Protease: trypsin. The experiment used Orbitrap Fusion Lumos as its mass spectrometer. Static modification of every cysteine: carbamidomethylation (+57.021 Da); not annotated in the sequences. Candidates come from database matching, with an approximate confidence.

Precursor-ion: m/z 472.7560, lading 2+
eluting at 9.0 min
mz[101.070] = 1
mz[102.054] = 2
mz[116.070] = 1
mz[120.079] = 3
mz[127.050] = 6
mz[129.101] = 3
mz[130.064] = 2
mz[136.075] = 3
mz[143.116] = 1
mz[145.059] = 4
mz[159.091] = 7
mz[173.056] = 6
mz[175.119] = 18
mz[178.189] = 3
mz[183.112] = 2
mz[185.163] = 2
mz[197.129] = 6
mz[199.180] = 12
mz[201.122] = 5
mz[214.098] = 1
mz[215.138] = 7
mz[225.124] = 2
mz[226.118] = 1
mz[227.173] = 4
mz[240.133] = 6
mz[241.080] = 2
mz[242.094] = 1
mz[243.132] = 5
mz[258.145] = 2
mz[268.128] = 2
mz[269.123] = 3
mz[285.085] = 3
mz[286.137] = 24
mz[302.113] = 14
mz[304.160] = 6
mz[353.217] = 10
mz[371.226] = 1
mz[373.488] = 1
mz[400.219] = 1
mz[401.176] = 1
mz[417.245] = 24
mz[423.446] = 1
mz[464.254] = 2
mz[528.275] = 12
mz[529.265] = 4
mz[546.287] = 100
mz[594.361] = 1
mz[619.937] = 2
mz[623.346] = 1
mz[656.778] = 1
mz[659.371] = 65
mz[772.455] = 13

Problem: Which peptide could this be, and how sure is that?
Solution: GDLIEIER
Match confidence: 99%
Competing matches: n/a

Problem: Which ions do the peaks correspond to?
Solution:
m/z 546.29: y4
m/z 659.37: y5
m/z 417.25: y3
m/z 286.14: b3
m/z 175.12: y1
m/z 772.46: y6
m/z 199.18: internal LI-CO
m/z 528.28: y4-H2O
m/z 215.14: internal IE-CO
m/z 304.16: y2
m/z 173.06: b2
m/z 243.13: internal IE
m/z 529.27: y4-NH3
m/z 145.06: a2
m/z 227.17: internal LI
m/z 102.05: imm. E
m/z 225.12: internal IE-H2O
m/z 258.15: a3
m/z 268.13: b3-H2O
m/z 400.22: y3-NH3

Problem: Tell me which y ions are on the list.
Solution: y1, y2, y3, y4, y5 and y6.